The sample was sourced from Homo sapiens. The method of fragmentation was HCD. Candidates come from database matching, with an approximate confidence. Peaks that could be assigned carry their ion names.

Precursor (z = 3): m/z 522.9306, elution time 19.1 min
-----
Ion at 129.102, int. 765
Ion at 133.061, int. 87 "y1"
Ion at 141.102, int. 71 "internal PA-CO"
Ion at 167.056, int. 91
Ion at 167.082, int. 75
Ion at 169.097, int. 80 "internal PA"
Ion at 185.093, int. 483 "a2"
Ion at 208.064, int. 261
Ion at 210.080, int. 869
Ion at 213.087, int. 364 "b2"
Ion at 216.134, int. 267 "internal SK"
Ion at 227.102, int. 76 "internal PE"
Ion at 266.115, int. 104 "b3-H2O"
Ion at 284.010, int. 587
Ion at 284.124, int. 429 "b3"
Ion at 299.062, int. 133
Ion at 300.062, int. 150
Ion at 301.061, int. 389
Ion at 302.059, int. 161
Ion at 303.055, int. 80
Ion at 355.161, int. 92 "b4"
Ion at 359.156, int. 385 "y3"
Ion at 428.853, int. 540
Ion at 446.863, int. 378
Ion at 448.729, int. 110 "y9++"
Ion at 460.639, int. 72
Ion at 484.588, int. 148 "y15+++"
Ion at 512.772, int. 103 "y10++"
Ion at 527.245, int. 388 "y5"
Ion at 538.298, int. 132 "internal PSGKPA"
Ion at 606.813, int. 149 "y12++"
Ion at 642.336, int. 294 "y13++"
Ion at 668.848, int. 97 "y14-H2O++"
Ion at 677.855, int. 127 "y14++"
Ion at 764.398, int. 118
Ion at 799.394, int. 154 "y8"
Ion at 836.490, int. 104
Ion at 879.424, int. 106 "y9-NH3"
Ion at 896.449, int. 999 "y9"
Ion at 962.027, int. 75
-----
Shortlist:
* DPAATSKPSGKPAPEN	99%
Mods: none
Precursor mass error: +0.9 ppm
Share of listed intensity explained: 52%
From protein: Protein phosphatase Slingshot homolog 1 (SSH1, Q8WYL5)
Order not fixed by the main ion series: T5-S6, S9-K11, P12-A13, P14-E15